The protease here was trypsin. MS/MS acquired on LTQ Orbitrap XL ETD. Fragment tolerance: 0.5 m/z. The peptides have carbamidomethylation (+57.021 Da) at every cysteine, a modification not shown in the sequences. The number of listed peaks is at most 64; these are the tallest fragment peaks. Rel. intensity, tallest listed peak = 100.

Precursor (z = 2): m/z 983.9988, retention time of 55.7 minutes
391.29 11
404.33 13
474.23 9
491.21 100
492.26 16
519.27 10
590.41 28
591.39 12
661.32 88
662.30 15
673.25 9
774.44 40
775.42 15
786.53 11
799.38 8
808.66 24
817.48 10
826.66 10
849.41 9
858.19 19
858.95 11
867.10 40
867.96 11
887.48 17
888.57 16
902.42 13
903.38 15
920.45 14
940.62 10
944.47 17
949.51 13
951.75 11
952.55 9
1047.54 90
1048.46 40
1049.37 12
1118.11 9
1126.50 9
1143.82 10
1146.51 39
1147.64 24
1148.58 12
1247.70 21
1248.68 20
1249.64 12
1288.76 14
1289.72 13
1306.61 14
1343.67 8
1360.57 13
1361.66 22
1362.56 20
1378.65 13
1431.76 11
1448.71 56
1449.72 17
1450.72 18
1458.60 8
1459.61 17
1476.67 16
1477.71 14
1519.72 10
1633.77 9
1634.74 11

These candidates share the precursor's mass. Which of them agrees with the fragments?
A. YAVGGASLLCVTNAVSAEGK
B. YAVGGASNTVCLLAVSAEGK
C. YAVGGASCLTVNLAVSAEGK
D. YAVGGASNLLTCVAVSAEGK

Candidate B. Number of matched b and y ions: 18 for A, 22 for B, 18 for C and 19 for D.

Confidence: high, 99%
Assignments:
b4	391.29
y4	404.33
y5-NH3	474.23
y5	491.21
y5 M+1	492.26
b6	519.27
y6	590.41
y6 M+1	591.39
y7	661.32
y7 M+1	662.30
y8	774.44
y8 M+1	775.42
y17(2+)	817.48
y18(2+)	867.10
y9	887.48
b10-H2O or y19(2+)	902.42
b10-NH3	903.38
b10	920.45
y10	1047.54
y10 M+1	1048.46
y11	1146.51
y11 M+1	1147.64
y12	1247.70
y12 M+1	1248.68
b13	1306.61
y13-H2O	1343.67
b14-NH3	1360.57
y13	1361.66
y13 M+1	1362.56
y14	1448.71
y14 M+1	1449.72
b15-NH3	1459.61
b15	1476.67
b15 M+1	1477.71
y15	1519.72
y17	1633.77
b17	1634.74